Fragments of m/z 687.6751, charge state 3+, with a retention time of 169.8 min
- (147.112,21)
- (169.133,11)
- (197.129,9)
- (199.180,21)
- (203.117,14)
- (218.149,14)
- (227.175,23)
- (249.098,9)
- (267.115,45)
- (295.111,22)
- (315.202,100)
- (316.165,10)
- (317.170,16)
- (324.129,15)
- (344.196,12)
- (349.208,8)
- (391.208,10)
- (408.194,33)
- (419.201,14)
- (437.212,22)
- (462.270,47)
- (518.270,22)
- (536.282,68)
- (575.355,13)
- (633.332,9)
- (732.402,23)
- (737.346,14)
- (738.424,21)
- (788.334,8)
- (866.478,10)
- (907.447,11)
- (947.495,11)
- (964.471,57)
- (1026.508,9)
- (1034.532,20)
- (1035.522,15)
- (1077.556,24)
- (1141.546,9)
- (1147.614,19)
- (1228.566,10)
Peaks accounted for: {"y1": 147.112, "y2": 218.149, "y3": 315.202, "y4": 462.270, "y5": 575.355, "y6": 738.424, "y7": 866.478, "y8": 1026.508, "y9": 1141.546, "y10": 1228.566, "b3": 324.129, "b4": 437.212, "b5": 536.282, "b6": 633.332, "b6^2": 317.170, "b7": 732.402, "b2-H2O": 249.098, "b4-H2O": 419.201, "b5-H2O": 518.270, "int VP-CO": 169.133, "int VP": 197.129, "int FPA": 316.165}
Proposed peptide: EHGIVPVTSDC(cam)QYLFPAK
Estimated confidence: confident
Other candidates: n/a
Elemental formula: C93H141N23O28S
Calculated mass: 2060.0037 Da
Intensity explained: 57%
Backbone bonds with an ion: 15 of 17
From protein: THO complex subunit 5 (THOC5, Q13769)
Location: 497-514
Precursor neutral mass: 2060.003 Da

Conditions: Species sampled: Homo sapiens. Recorded for this sample: strain: K562; treatment: none (nuclear proteome); extract: nuclear extract, FASP digest; method: label-free, SAX fractionation; fraction: SAX pH 8. The method of fragmentation was HCD.